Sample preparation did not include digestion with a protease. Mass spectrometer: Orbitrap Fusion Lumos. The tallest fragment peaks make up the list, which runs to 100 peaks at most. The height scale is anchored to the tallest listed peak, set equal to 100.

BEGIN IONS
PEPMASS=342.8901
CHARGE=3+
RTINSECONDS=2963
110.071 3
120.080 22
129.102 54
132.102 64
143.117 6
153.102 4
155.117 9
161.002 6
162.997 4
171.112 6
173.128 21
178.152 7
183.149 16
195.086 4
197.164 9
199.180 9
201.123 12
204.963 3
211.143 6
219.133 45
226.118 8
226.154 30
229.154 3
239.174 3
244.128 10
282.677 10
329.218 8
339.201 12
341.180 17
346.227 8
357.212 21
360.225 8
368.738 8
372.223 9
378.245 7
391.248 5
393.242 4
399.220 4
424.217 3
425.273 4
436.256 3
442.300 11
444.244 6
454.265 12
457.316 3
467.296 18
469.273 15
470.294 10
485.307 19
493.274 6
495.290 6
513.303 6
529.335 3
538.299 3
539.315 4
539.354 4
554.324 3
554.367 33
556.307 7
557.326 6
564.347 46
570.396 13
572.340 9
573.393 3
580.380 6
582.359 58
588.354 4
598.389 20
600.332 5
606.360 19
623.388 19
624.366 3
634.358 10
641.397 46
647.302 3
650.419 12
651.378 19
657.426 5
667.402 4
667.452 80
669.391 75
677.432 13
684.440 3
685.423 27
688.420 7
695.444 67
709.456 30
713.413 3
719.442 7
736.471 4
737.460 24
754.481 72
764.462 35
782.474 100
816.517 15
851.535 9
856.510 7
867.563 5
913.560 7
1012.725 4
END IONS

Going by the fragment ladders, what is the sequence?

Precursor m/z = 342.8901, charge = 3+, neutral mass = 1025.648 Da.

From the C-terminus, the y series, with water plus one proton (19.018) as its origin:
y1 132.102: +113.084 = L/I
y2 219.133: +87.031 = S
y 573.393: +354.260 = a gap that this step does not resolve
y 688.420: +115.027 = D
y 816.517: +128.097 = K
From the final y ion to the full peptide (MH+): 210.14 = a gap that may be L/I + P (this step gives no order)

b series | from N-terminus | start H+ (1.007):
b2 211.143: +210.136 = a gap that may be L/I + P (this step gives no order)
b4 454.265: +243.122 = a gap that may be D + K, or R + S (this step gives no order)
b5 582.359: +128.094 = K
b6 695.444: +113.085 = L/I
Last b -> MH+ - H2O (whole peptide): 313.20 = a gap that this step does not resolve

Across the two ladders, b 695.444 to the complement of y 219.133: 113.09 = L/I

Partial sequence: [210.136 Da]KDKLLSL. I and L are not distinguished.

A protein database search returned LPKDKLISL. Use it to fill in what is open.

- LP: calculated 210.137, observed 210.136
Whole peptide: calculated 1025.648 Da, measured 1025.648.

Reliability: firm, 99%
Assigned peaks:
| m/z | ion |
|---|---|
| 132.102 | y1 |
| 219.133 | y2 |
| 573.393 | y5 |
| 688.420 | y6 |
| 816.517 | y7 |
| 211.143 | b2 |
| 454.265 | b4 |
| 582.359 | b5 |
| 695.444 | b6 |
| 201.123 | y2-H2O |
| 436.256 | b4-H2O |
| 564.347 | b5-H2O |
| 282.677 | b5-H2O++ |
| 677.432 | b6-H2O |
| 183.149 | a2 |
| 554.367 | a5 |
| 667.452 | a6 |
| 341.180 | internal-PKD |
| 357.212 | internal-DKL |
| 372.223 | internal-KDK |
| 442.300 | internal-KLIS |
| 469.273 | internal-PKDK |
| 470.294 | internal-DKLI |
| 485.307 | internal-KDKL |